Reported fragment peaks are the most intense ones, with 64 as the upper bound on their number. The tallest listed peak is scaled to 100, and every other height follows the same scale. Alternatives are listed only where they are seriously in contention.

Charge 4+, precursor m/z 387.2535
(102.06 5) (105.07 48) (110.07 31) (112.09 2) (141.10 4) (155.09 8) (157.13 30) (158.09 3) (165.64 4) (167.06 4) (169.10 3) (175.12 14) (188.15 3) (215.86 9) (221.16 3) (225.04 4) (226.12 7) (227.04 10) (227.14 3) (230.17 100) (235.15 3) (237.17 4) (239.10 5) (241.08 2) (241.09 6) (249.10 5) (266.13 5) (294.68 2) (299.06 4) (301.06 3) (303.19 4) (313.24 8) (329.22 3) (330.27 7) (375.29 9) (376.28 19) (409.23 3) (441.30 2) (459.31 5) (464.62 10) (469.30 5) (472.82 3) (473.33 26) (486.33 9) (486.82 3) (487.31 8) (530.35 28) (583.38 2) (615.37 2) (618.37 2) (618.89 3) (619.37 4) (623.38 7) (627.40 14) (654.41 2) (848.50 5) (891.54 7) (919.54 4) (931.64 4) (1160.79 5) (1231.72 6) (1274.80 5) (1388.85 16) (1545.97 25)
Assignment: K(+229.16)QEK(+229.16)TPK(+229.16) (likely, 65%) / (+229.16)-KQEK(+229.16)TPK(+229.16) (unlikely, 20%)
Same sequence; the site is what is uncertain.
Interpreted peaks for the leading candidate: 230.17 tag ion; 473.33 y2; 376.28 y1; 486.33 b2; 330.27 a1; 102.06 imm. E; 469.30 b2-NH3; 931.64 y4; 237.17 y2++; 486.82 b4++; 235.15 b2-NH3++; 615.37 b3

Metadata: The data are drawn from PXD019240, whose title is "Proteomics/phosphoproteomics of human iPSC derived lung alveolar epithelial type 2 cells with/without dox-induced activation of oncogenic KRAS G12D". Sample from Homo sapiens. Sample conditions: strain: iPSC line with NKX2-1 GFP and SFTPC tdTomato reporters; material: iPSC-derived alveolar epithelial type 2 cells; genotype: doxycycline-inducible KRAS G12D in AAVS1; extract: whole proteome; tmt mix: doxycycline vs vehicle. The protein sample was treated with trypsin for digestion. Mass spectrometer: Q Exactive HF-X. Multiply charged fragments may be listed at their singly charged m/z, since the data were charge-deconvoluted.